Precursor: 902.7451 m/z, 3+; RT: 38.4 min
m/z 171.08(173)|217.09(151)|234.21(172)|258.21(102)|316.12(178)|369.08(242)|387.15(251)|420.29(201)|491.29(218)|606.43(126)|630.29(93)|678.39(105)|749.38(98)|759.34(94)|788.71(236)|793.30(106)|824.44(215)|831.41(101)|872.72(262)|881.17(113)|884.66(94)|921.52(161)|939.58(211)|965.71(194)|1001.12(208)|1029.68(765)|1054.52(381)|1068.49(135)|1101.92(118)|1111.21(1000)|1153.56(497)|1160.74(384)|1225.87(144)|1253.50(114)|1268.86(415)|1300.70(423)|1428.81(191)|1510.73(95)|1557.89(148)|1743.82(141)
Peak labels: 234.21 = y2 +SK, 420.29 = y3 +W, 491.29 = y4 +A, 606.43 = y5 +D, 824.44 = y7 +FA, 939.58 = y8 +D, 1054.52 = y9 +D, 1153.56 = y10 +V, 1300.70 = y11 +F, 1428.81 = y12 +K, 1557.89 = y13 +E, 1743.82 = y15 +GE, 872.72 = y15 2+, 965.71 = y17 2+ +AD, 1001.12 = y18 2+ +A, 1029.68 = y19 2+ +G, 1111.21 = y20 2+ +Y, 1160.74 = y21 2+ +V, 1268.86 = y23 2+ +SE, 171.08 = b2 +AV, 258.21 = b3 +S, 387.15 = b4 +E, 884.66 = b17 2+, 217.09 = y2-NH3, 759.34 = b8-H2O, 831.41 = b9-NH3, 678.39 = a7, 749.38 = a8
Candidates:
- AVSEVYGAADGEEKFVDDFADAWSK - 99%
Mods: none | Formula: C121H172N28O43 | Calculated mass: 2705.2133 Da | Matched intensity: 81% | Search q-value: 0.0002 | Order taken from the database: A1-V2, A9-D10, G11-E12, F19-A20, S24-K25

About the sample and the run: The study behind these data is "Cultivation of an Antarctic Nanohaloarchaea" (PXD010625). Recorded for this sample: run type: fraction series; organism: Candidatus Nanohaloarchaeum antarcticus with Halorubrum lacusprofundi (enrichment co-culture); material: cells (whole cell protein extract); extract: SDS-PAGE gel slice, in-gel trypsin digest; fraction: gel slice 95-175 kDa. Proteins were proteolysed with trypsin. The mass spectrometer was Orbitrap Fusion Lumos. Low-resolution MS/MS; allow 0.5 m/z on fragment masses.